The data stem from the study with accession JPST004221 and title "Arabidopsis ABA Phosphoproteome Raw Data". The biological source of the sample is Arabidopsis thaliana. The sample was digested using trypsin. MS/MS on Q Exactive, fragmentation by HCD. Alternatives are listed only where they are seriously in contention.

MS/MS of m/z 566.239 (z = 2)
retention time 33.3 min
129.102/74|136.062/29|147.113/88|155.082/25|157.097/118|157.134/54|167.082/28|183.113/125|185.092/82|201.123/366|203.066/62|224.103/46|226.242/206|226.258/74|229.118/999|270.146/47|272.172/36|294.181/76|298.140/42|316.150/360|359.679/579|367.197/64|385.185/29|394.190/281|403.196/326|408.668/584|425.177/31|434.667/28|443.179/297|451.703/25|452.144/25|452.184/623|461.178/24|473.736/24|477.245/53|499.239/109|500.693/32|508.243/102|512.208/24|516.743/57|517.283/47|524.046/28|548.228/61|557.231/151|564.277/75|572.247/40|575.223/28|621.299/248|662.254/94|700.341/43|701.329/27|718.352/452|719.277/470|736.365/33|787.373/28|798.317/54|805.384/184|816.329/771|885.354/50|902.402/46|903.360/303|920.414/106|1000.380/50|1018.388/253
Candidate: LDSPGSNS[Phospho]FK (prob. 99%)
Formula: C45H71N12O20P | Monoisotopic mass: 1130.4645 Da | Explained intensity: 82% | Backbone bonds with an ion: 9 of 9 | Neutral mass: 1130.463 Da | Order not fixed by the main ion series: none
Fragment ions:
- b2, 229.118
- y7, 816.329
- y8++, 452.184
- y7++, 408.668
- y7-H3PO4++, 359.679
- y6, 719.277
- y7-H3PO4, 718.352
- a2, 201.123
- b3, 316.150
- y8-H3PO4++, 403.196
- y8, 903.360
- y8-H2O++, 443.179
- y9, 1018.388
- y6-H3PO4, 621.299
- y8-H3PO4, 805.384
- precursor-H2O++, 557.231
- internal SP-CO, 157.097
- y9-H3PO4, 920.414
- y5, 662.254
- y1, 147.113
- internal SP, 185.092
- y2, 294.181
- y5-H3PO4, 564.277
- y1-H2O, 129.102
- internal DS, 203.066
- y7-H2O, 798.317
- y4-H3PO4, 477.245
- y8-H2O, 885.354
- y9-H2O, 1000.380
- b3-H2O, 298.140
- y9-H2O++, 500.693
- y4, 575.223
- internal SP-H2O, 167.082
- internal PG, 155.082
- y3, 461.178